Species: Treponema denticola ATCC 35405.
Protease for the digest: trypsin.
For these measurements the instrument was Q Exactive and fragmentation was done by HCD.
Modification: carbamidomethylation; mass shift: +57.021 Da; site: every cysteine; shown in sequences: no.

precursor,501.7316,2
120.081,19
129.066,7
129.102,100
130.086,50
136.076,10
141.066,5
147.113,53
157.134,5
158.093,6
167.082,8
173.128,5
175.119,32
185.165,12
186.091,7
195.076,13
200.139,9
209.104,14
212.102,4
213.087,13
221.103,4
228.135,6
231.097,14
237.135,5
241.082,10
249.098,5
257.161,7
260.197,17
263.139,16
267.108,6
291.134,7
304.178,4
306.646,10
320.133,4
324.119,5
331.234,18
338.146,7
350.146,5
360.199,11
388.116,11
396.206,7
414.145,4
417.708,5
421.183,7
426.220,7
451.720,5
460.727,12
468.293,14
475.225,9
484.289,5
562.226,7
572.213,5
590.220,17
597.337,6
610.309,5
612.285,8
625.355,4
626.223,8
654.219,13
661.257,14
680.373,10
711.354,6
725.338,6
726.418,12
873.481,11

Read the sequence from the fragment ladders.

A neutral mass of 1001.449 Da follows from the precursor at m/z 501.7316 with charge 2+.

From a start of water plus a proton (19.018), the y ions read from the C-terminal end:
y1 147.113: +128.095 = K
y2 260.197: +113.084 = L/I
y3 331.234: +71.037 = A
y4 468.293: +137.059 = H
y5 597.337: +129.044 = E
From the final y ion to the full peptide (MH+): 405.12 = residues left unassigned

Partial sequence: [405.12]EHALK. Leu and Ile weigh the same, so both are written L.

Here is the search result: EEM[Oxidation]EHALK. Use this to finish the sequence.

- EEM[Oxidation]: calculated 405.121, observed 405.12
Calculated mass 1001.449 Da; observed 1001.449 Da.

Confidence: 0.99
Fragment annotation:
* 129.102 = y(1)-H2O
* 147.113 = y(1)
* 130.086 = y(1)-NH3
* 331.234 = y(3)
* 260.197 = y(2)
* 468.293 = y(4)
* 231.097 = a(2)
* 654.219 = b(5)-H2O
* 388.116 = b(3)-H2O
* 680.373 = y(6)-CH4SO
* 241.082 = b(2)-H2O
* 338.146 = EHA internal
* 597.337 = y(5)
* 414.145 = M[Oxidation]EH internal
* 320.133 = EHA-H2O internal